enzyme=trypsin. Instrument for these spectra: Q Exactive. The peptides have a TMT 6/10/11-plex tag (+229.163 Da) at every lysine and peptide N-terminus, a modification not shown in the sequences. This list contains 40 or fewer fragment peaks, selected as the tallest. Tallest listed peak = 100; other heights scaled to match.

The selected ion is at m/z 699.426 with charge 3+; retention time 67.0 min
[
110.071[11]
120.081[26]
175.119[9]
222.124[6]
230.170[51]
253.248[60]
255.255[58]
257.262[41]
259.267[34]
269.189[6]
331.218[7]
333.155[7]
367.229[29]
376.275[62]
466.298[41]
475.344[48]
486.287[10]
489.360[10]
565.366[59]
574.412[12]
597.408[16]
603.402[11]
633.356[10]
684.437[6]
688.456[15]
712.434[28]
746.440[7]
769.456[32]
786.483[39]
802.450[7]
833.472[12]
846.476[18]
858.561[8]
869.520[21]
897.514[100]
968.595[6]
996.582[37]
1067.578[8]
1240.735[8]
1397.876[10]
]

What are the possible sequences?
HVVFGQVIEGLNVVK
Estimated confidence: 99%

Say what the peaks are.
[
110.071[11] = H immonium
120.081[26] = F immonium
175.119[9] = n/a
222.124[6] = n/a
230.170[51] = whole tag
253.248[60] = n/a
255.255[58] = n/a
257.262[41] = n/a
259.267[34] = n/a
269.189[6] = n/a
331.218[7] = n/a
333.155[7] = int(FGQ)
367.229[29] = b1
376.275[62] = y1
466.298[41] = b2
475.344[48] = y2
486.287[10] = n/a
489.360[10] = n/a
565.366[59] = b3
574.412[12] = y3
597.408[16] = n/a
603.402[11] = n/a
633.356[10] = n/a
684.437[6] = a4
688.456[15] = y4
712.434[28] = b4
746.440[7] = n/a
769.456[32] = b5
786.483[39] = n/a
802.450[7] = n/a
833.472[12] = n/a
846.476[18] = n/a
858.561[8] = y6
869.520[21] = a6
897.514[100] = b6
968.595[6] = n/a
996.582[37] = b7
1067.578[8] = n/a
1240.735[8] = n/a
1397.876[10] = n/a
]